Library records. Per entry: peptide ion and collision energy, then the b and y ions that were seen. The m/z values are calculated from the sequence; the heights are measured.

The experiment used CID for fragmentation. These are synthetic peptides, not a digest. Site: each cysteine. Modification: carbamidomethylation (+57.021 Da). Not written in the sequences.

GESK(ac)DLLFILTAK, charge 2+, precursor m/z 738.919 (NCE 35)
218.150=6 "y(2)",
274.103=2 "b(3)",
319.198=53 "y(3)",
432.282=82 "y(4)",
444.209=7 "b(4)",
523.282=2 "b(9)^2",
545.366=63 "y(5)",
559.236=14 "b(5)",
579.824=1 "b(10)^2",
602.371=10 "y(10)^2",
645.887=100 "y(11)^2",
665.866=3 "b(12)^2",
672.320=20 "b(6)",
692.434=95 "y(6)",
710.408=41 "y(12)^2",
785.404=45 "b(7)",
805.518=58 "y(7)",
918.602=36 "y(8)",
932.472=35 "b(8)",
1033.629=72 "y(9)",
1045.556=75 "b(9)",
1158.641=61 "b(10)",
1203.735=9 "y(10)",
1259.688=21 "b(11)",
1290.767=9 "y(11)",
1330.725=9 "b(12)"

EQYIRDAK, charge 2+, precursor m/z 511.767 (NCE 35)
218.150=59 "y(2)",
258.108=5 "b(2)",
383.216=2 "y(6)^2",
403.196=9 "b(6)^2",
438.714=11 "b(7)^2",
447.246=11 "y(7)^2",
489.278=14 "y(4)",
602.362=9 "y(5)",
690.357=2 "b(5)",
765.425=27 "y(6)",
805.384=100 "b(6)",
876.421=14 "b(7)"

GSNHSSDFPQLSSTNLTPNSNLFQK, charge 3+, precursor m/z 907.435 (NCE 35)
275.171=1 "y(2)",
422.240=6 "y(3)",
474.251=8 "y(8)^2",
524.775=3 "y(9)^2",
529.220=2 "b(10)^2",
535.324=3 "y(4)",
570.227=2 "b(6)",
581.317=1 "y(10)^2",
585.762=5 "b(11)^2",
629.278=7 "b(12)^2",
638.338=3 "y(11)^2",
649.367=6 "y(5)",
672.794=1 "b(13)^2",
685.254=4 "b(7)",
723.318=4 "b(14)^2",
732.378=3 "y(13)^2",
736.399=5 "y(6)",
775.894=4 "y(14)^2",
780.340=9 "b(15)^2",
832.322=19 "b(8)",
836.882=65 "b(16)^2",
850.442=5 "y(7)",
887.406=86 "b(17)^2",
896.465=10 "y(16)^2",
929.375=3 "b(9)",
935.932=4 "b(18)^2",
944.992=13 "y(17)^2",
947.495=100 "y(8)",
992.953=4 "b(19)^2",
1018.526=9 "y(18)^2",
1036.469=5 "b(20)^2",
1048.542=53 "y(9)",
1057.433=4 "b(10)",
1076.039=13 "y(19)^2",
1093.491=13 "b(21)^2",
1150.033=17 "b(22)^2",
1161.626=12 "y(10)",
1163.072=6 "y(21)^2",
1170.517=7 "b(11)",
1223.567=7 "b(23)^2",
1231.601=5 "y(22)^2",
1257.549=6 "b(12)",
1275.669=7 "y(11)",
1287.596=18 "b(24)^2",
1288.622=11 "y(23)^2",
1376.717=3 "y(12)",
1463.749=3 "y(13)",
1550.781=3 "y(14)",
1773.804=1 "b(17)"

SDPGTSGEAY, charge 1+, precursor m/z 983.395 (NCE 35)
526.214=2 "y(5)",
545.220=3 "b(6)",
602.242=2 "b(7)",
627.262=1 "y(6)",
731.284=35 "b(8)",
781.336=100 "y(8)",
802.321=64 "b(9)"

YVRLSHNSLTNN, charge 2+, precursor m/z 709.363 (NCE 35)
247.104=7 "y(2)",
348.151=16 "y(3)",
419.240=12 "b(3)",
435.733=7 "b(7)^2",
443.704=2 "y(8)^2",
461.235=5 "y(4)",
479.249=23 "b(8)^2",
532.324=14 "b(4)",
535.791=28 "b(9)^2",
548.267=5 "y(5)",
578.297=14 "y(10)^2",
586.315=35 "b(10)^2",
619.356=19 "b(5)",
627.831=2 "y(11)^2",
643.336=100 "b(11)^2",
662.310=12 "y(6)",
756.415=42 "b(6)",
799.369=12 "y(7)",
870.458=35 "b(7)",
886.401=9 "y(8)",
957.490=14 "b(8)",
999.485=5 "y(9)",
1070.574=58 "b(9)",
1155.587=7 "y(10)",
1171.622=16 "b(10)"

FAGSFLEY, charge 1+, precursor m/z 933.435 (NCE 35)
311.124=1 "y(2)",
363.166=4 "b(4)",
424.208=2 "y(3)",
510.235=13 "b(5)",
571.276=10 "y(4)",
623.319=37 "b(6)",
658.308=2 "y(5)",
715.330=8 "y(6)",
752.361=100 "b(7)",
786.367=5 "y(7)"

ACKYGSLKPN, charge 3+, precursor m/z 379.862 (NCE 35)
230.114=10 "y(2)",
232.075=12 "b(2)",
279.666=8 "y(5)^2",
290.631=5 "b(5)^2",
334.147=8 "b(6)^2",
358.208=20 "y(3)",
360.170=5 "b(3)",
389.708=2 "y(7)^2",
453.756=95 "y(8)^2",
454.737=8 "b(8)^2",
471.293=15 "y(4)",
503.263=8 "b(9)^2",
533.771=100 "y(9)^2",
558.325=8 "y(5)",
580.255=5 "b(5)",
615.346=10 "y(6)",
778.409=5 "y(7)"

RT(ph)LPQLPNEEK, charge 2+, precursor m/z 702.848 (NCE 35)
276.155=16 "y(2)",
338.122=28 "b(2)",
405.198=5 "y(3)",
443.731=2 "b(7)^2",
451.206=12 "b(3)",
519.241=4 "y(4)",
565.274=4 "b(9)^2",
616.294=99 "y(5)",
624.797=1 "y(10)^2",
629.795=4 "b(10)^2",
676.318=24 "b(5)",
729.378=20 "y(6)",
789.402=73 "b(6)",
857.436=2 "y(7)",
886.455=1 "b(7)",
954.489=100 "y(8)",
1000.498=5 "b(8)",
1067.573=36 "y(9)",
1129.540=21 "b(9)",
1258.583=15 "b(10)"

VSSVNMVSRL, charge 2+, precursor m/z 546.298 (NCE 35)
187.108=6 "b(2)",
288.203=8 "y(2)",
360.197=3 "y(6)^2",
373.208=9 "b(4)",
375.235=30 "y(3)",
409.731=1 "y(7)^2",
453.247=9 "y(8)^2",
474.303=34 "y(4)",
480.750=100 "b(9)^2",
487.251=6 "b(5)",
496.763=5 "y(9)^2",
605.344=16 "y(5)",
618.292=6 "b(6)",
717.360=5 "b(7)",
719.387=49 "y(6)",
804.392=2 "b(8)",
818.455=8 "y(7)",
905.487=24 "y(8)",
960.493=9 "b(9)",
992.519=5 "y(9)"

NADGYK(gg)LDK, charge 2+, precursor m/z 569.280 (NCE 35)
186.087=20 "b(2)",
262.140=20 "y(2)",
301.114=9 "b(3)",
309.184=2 "y(4)^2",
358.136=6 "b(4)",
375.224=36 "y(3)",
382.172=2 "b(6)^2",
390.716=12 "y(5)^2",
419.227=8 "y(6)^2",
438.714=19 "b(7)^2",
476.740=38 "y(7)^2",
496.228=12 "b(8)^2",
512.259=91 "y(8)^2",
521.199=22 "b(5)",
617.362=27 "y(4)",
763.337=21 "b(6)",
780.425=14 "y(5)",
837.446=26 "y(6)",
876.421=13 "b(7)",
952.473=100 "y(7)",
991.448=16 "b(8)",
1023.511=4 "y(8)"

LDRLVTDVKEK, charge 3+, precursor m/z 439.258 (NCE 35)
147.113=12 "y(1)",
202.629=2 "y(3)^2",
229.118=5 "b(2)",
249.655=2 "b(4)^2",
252.163=100 "y(4)^2",
276.155=10 "y(2)",
299.190=11 "b(5)^2",
309.676=11 "y(5)^2",
349.713=11 "b(6)^2",
360.200=37 "y(6)^2",
385.219=12 "b(3)",
404.250=32 "y(3)",
407.227=14 "b(7)^2",
409.735=11 "y(7)^2",
456.761=8 "b(8)^2",
466.277=4 "y(8)^2",
498.303=18 "b(4)",
503.319=35 "y(4)",
520.809=6 "b(9)^2",
544.327=19 "y(9)^2",
585.330=69 "b(10)^2",
597.372=38 "b(5)",
601.841=30 "y(10)^2",
618.346=37 "y(5)",
698.420=7 "b(6)",
719.393=42 "y(6)",
813.446=58 "b(7)",
912.515=6 "b(8)"

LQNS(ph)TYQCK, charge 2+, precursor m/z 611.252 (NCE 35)
242.150=76 "b(2)",
299.636=2 "y(4)^2",
307.143=52 "y(2)",
356.193=57 "b(3)",
433.659=2 "y(6)^2",
435.202=32 "y(3)",
490.681=14 "y(7)^2",
523.191=10 "b(4)",
554.710=68 "y(8)^2",
598.265=52 "y(4)",
624.239=9 "b(5)",
699.313=39 "y(5)",
787.302=7 "b(6)",
866.311=27 "y(6)",
915.361=21 "b(7)",
980.354=100 "y(7)",
1075.391=17 "b(8)"